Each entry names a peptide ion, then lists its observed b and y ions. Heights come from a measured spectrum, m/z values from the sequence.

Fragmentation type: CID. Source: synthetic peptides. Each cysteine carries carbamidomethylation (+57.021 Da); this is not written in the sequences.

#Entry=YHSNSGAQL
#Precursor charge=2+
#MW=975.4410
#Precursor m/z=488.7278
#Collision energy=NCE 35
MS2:
260.160;138 (y2),
295.122;3 (b5(2+)),
301.130;45 (b2),
331.198;26 (y3),
359.151;127 (b7(2+)),
388.162;73 (b3),
388.219;73 (y4),
407.196;6 (y8(2+)),
423.180;999 (b8(2+)),
475.251;66 (y5),
502.204;85 (b4),
589.237;66 (b5),
589.294;66 (y6),
646.258;61 (b6),
676.326;33 (y7),
717.295;435 (b7),
813.385;2 (y8),
845.354;416 (b8)

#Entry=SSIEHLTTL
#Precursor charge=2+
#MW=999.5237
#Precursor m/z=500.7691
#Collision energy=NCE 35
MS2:
175.071;60 (b2),
233.150;588 (y2),
288.155;16 (b3),
334.174;68 (b6(2+)),
334.197;68 (y3),
357.195;11 (y6(2+)),
384.698;20 (b7(2+)),
413.737;145 (y7(2+)),
417.198;293 (b4),
435.222;571 (b8(2+)),
447.281;50 (y4),
457.253;40 (y8(2+)),
554.257;44 (b5),
584.340;65 (y5),
667.341;174 (b6),
713.383;139 (y6),
768.389;999 (b7),
826.467;187 (y7),
869.436;464 (b8),
913.499;4 (y8)

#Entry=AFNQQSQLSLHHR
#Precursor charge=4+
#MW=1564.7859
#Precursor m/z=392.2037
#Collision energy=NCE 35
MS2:
150.417;1 (y3(3+)),
156.593;4 (y2(2+)),
175.119;30 (y1),
188.112;1 (y4(3+)),
217.122;33 (y5(3+)),
219.113;383 (b2),
225.122;22 (y3(2+)),
254.817;20 (y6(3+)),
281.664;60 (y4(2+)),
312.178;43 (y2),
325.180;317 (y5(2+)),
326.514;327 (y8(3+)),
333.156;53 (b3),
369.200;161 (y9(3+)),
445.751;759 (y7(2+)),
449.237;16 (y3),
449.901;864 (y11(3+)),
461.214;140 (b4),
464.565;14 (b12(3+)),
489.267;999 (y8(2+)),
498.924;84 (y12(3+)),
553.297;120 (y9(2+)),
562.321;7 (y4),
589.273;159 (b5),
617.326;3 (y10(2+)),
649.353;10 (y5),
674.347;1 (y11(2+)),
676.305;19 (b6),
696.344;1 (b12(2+)),
762.437;1 (y6),
804.363;18 (b7),
890.495;1 (y7),
917.448;1 (b8)

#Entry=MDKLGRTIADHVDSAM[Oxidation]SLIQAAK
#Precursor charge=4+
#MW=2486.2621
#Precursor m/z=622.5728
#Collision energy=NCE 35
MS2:
188.088;3 (b3(2+)),
209.126;17 (y4(2+)),
218.150;53 (y2),
234.464;8 (b6(3+)),
244.631;32 (b4(2+)),
247.075;40 (b2),
268.146;21 (b7(3+)),
273.141;13 (b5(2+)),
289.187;69 (y3),
322.211;19 (y6(2+)),
329.520;34 (b9(3+)),
351.192;21 (b6(2+)),
375.170;40 (b3),
401.716;65 (b7(2+)),
413.549;89 (b11(3+)),
417.246;184 (y4),
439.244;156 (y8(2+)),
458.258;51 (b8(2+)),
474.763;55 (y9(2+)),
484.914;304 (b13(3+)),
488.254;74 (b4),
493.776;71 (b9(2+)),
501.249;51 (y14(3+)),
513.924;331 (b14(3+)),
518.279;204 (y10(2+)),
530.330;791 (y5),
537.603;363 (b15(3+)),
545.275;131 (b5),
551.290;136 (b10(2+)),
575.792;62 (y11(2+)),
586.615;999 (b16(3+)),
596.305;126 (y17(3+)),
615.626;286 (b17(3+)),
643.414;235 (y6),
648.339;99 (y18(3+)),
653.320;84 (b18(3+)),
667.346;176 (y19(3+)),
669.353;219 (b12(2+)),
691.015;119 (b19(3+)),
693.856;64 (y13(2+)),
701.376;28 (b6),
726.867;155 (b13(2+)),
730.446;640 (y7),
733.701;118 (b20(3+)),
747.739;318 (y21(3+)),
757.380;245 (b21(3+)),
770.383;118 (b14(2+)),
781.059;242 (b22(3+)),
786.888;363 (y15(2+)),
802.424;82 (b7),
805.901;498 (b15(2+)),
843.430;61 (y16(2+)),
877.481;302 (y8),
879.419;225 (b16(2+)),
915.508;228 (b8),
922.935;354 (b17(2+)),
948.518;40 (y9),
979.477;97 (b18(2+)),
986.545;15 (b9),
1000.515;48 (y19(2+)),
1035.550;99 (y10),
1100.048;11 (b20(2+)),
1101.572;19 (b10),
1135.567;19 (b21(2+)),
1150.577;63 (y11),
1238.631;2 (b11),
1452.726;3 (b13)

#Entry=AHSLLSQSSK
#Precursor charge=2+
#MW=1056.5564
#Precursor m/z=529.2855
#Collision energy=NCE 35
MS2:
209.103;335 (b2),
234.145;14 (y2),
296.135;70 (b3),
305.171;4 (b6(2+)),
321.177;37 (y3),
369.201;1 (b7(2+)),
409.219;37 (b4),
449.235;40 (y4),
493.767;193 (y9(2+)),
522.303;96 (b5),
536.267;105 (y5),
609.336;28 (b6),
649.352;151 (y6),
737.394;34 (b7),
762.436;235 (y7),
824.426;20 (b8),
849.468;999 (y8),
911.458;30 (b9),
986.527;1 (y9)

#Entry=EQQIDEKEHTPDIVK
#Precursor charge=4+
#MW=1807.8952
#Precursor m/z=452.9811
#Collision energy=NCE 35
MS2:
147.113;2 (y1),
246.181;3 (y2),
258.108;6 (b2),
286.176;16 (y5(2+)),
336.700;19 (y6(2+)),
356.201;9 (y9(3+)),
359.265;7 (y3),
379.844;5 (b9(3+)),
386.167;9 (b3),
399.215;224 (y10(3+)),
413.526;24 (b10(3+)),
436.211;68 (b7(2+)),
437.558;999 (y11(3+)),
445.877;13 (b11(3+)),
469.751;155 (y8(2+)),
474.292;2 (y4),
475.252;754 (y12(3+)),
484.220;5 (b12(3+)),
499.251;1 (b4),
517.939;592 (y13(3+)),
521.914;3 (b13(3+)),
554.937;12 (b14(3+)),
560.625;11 (y14(3+)),
569.262;14 (b9(2+)),
571.345;22 (y5),
598.320;16 (y10(2+)),
614.278;22 (b5),
619.786;6 (b10(2+)),
655.833;7 (y11(2+)),
672.393;3 (y6),
725.826;1 (b12(2+)),
743.321;1 (b6),
776.404;3 (y13(2+)),
782.368;5 (b13(2+)),
871.416;1 (b7),
938.494;1 (y8)

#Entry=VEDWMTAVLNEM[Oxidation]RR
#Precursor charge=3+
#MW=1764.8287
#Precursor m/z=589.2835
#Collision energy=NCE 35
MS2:
175.119;1 (y1),
229.118;70 (b2),
304.153;3 (y4(2+)),
331.220;1 (y2),
344.145;26 (b3),
361.174;4 (y5(2+)),
417.716;7 (y6(2+)),
467.250;8 (y7(2+)),
478.255;1 (y3),
502.769;25 (y8(2+)),
530.225;13 (b4),
553.293;43 (y9(2+)),
607.298;2 (y4),
618.813;64 (y10(2+)),
661.265;9 (b5),
711.853;142 (y11(2+)),
721.341;1 (y5),
762.313;4 (b6),
769.366;999 (y12(2+)),
796.366;1 (b13(2+)),
833.350;1 (b7),
833.887;209 (y13(2+)),
834.425;209 (y6),
932.418;1 (b8),
933.493;2 (y7),
1004.531;1 (y8),
1045.502;1 (b9),
1288.588;1 (b11)

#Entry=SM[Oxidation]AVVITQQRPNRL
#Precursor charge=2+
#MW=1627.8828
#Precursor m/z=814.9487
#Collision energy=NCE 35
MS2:
235.075;1 (b2),
288.203;1 (y2),
306.112;1 (b3),
402.246;1 (y3),
405.180;1 (b4),
456.262;1 (y7(2+)),
499.299;5 (y4),
504.249;1 (b5),
506.786;1 (y8(2+)),
563.328;1 (y9(2+)),
612.862;1 (y10(2+)),
614.329;1 (b11(2+)),
617.333;1 (b6),
655.400;1 (y5),
662.396;1 (y11(2+)),
671.351;1 (b12(2+)),
697.915;3 (y12(2+)),
718.380;1 (b7),
749.401;5 (b13(2+)),
771.433;1 (y13(2+)),
783.458;999 (y6),
846.439;1 (b8),
911.517;1 (y7),
974.498;1 (b9),
1012.565;1 (y8),
1125.649;1 (y9),
1130.599;2 (b10),
1224.717;1 (y10),
1323.786;1 (y11),
1341.694;1 (b12)

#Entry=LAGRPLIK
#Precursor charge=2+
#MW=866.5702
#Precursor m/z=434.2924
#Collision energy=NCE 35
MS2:
147.113;193 (y1),
185.128;88 (b2),
235.670;1 (y4(2+)),
242.150;21 (b3),
248.156;7 (b5(2+)),
260.197;70 (y2),
304.698;38 (b6(2+)),
313.721;11 (y5(2+)),
342.232;83 (y6(2+)),
361.240;76 (b7(2+)),
373.281;6 (y3),
377.750;182 (y7(2+)),
398.251;131 (b4),
470.334;99 (y4),
495.304;6 (b5),
608.388;276 (b6),
626.435;20 (y5),
683.456;468 (y6),
721.472;999 (b7),
754.493;195 (y7)

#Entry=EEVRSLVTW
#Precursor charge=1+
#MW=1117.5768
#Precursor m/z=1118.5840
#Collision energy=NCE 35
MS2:
358.161;2 (b3),
405.213;1 (y3),
514.262;39 (b4),
518.297;6 (y4),
601.294;20 (b5),
605.329;2 (y5),
714.378;34 (b6),
761.430;29 (y6),
813.446;68 (b7),
860.499;999 (y7),
914.494;172 (b8),
989.541;120 (y8)